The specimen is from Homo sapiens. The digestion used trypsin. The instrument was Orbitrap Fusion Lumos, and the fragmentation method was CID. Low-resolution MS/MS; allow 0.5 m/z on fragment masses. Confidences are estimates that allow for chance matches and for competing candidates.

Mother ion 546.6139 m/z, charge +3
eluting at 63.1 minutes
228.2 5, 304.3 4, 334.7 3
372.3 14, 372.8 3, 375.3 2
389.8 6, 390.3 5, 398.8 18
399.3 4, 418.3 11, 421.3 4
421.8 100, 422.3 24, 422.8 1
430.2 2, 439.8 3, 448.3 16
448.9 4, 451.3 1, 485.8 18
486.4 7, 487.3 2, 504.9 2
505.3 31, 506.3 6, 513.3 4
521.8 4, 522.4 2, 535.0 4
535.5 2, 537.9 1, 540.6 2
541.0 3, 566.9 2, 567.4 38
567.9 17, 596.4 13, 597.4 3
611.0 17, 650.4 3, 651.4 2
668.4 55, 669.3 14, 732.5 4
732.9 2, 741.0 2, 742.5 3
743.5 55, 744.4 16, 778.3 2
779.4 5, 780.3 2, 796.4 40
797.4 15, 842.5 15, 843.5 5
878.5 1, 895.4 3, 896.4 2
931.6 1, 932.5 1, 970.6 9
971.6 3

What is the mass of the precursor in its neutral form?
The m/z less the proton mass (1.00728), all multiplied by 3, is 1636.820 Da.

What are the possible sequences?
[+304.2071]-GYAFVQYSNER
Certainty: 99%
Runners-up: none

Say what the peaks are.
304.3 [y2+]; 418.3 [y3+]; 505.3 [y4+]; 668.4 [y5+]; 334.7 [y5++]; 796.4 [y6+]; 398.8 [y6++]; 895.4 [y7+]; 448.3 [y7++]; 521.8 [y8++]; 596.4 [b3+]; 743.5 [b4+]; 372.3 [b4++]; 842.5 [b5+]; 421.8 [b5++]; 970.6 [b6+]; 485.8 [b6++]; 567.4 [b7++]; 611.0 [b8++]; 732.5 [b10++]; 779.4 [y6-NH3+]; 389.8 [y6-H2O++]; 506.3 [y4+ isotope]; 597.4 [b3+ isotope]; 669.3 [y5+ isotope]; 744.4 [b4+ isotope]; 780.3 [y6-NH3+ isotope]; 797.4 [y6+ isotope]; 843.5 [b5+ isotope]; 896.4 [y7+ isotope]; 971.6 [b6+ isotope]